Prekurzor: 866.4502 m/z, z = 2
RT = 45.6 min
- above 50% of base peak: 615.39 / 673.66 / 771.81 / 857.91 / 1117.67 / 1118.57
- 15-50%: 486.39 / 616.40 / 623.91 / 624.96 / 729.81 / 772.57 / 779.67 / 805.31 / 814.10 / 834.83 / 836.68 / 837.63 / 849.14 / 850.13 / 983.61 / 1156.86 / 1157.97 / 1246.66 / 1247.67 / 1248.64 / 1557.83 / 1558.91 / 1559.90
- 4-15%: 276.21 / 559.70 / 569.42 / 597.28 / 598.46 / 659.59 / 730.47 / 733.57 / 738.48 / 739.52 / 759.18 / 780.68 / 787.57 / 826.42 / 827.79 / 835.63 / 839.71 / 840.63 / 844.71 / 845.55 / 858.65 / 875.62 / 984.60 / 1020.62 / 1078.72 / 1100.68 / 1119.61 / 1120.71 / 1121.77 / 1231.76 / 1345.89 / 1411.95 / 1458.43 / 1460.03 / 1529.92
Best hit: [Carbamidomethyl]-VFYQHNRDEVIVR
Confidence in the match: leaning, 70%
Fragment matches: {"276.21": "a2", "486.39": "y4", "569.42": "y9++", "615.39": "y5", "616.40": "y5 isotope", "623.91": "b9++", "673.66": "b10++", "730.47": "y6", "779.67": "b12++ or y12-H2O++", "857.91": "parent-H2O++", "983.61": "y8-NH3", "984.60": "y8-NH3 isotope", "1117.67": "b8", "1118.57": "b8 isotope", "1246.66": "b9", "1557.83": "b12", "1558.91": "b12 isotope"}

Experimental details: The analysed material came from Staphylococcus aureus subsp. aureus str. Newman. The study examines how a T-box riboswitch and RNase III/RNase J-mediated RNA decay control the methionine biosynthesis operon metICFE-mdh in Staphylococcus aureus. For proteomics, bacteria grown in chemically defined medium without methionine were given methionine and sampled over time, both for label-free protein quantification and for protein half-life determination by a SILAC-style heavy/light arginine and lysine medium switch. The sample: strain: Newman; material: cells; medium: chemically defined medium without methionine; treatment: methionine addition after methionine deprivation; dose: 10 mM methionine; time: 240 min after methionine addition; method: Orbitrap Elite, label-free. The digesting enzyme was trypsin. Which fragmentation method? CID. Expect fragment mass errors of up to 0.5 m/z.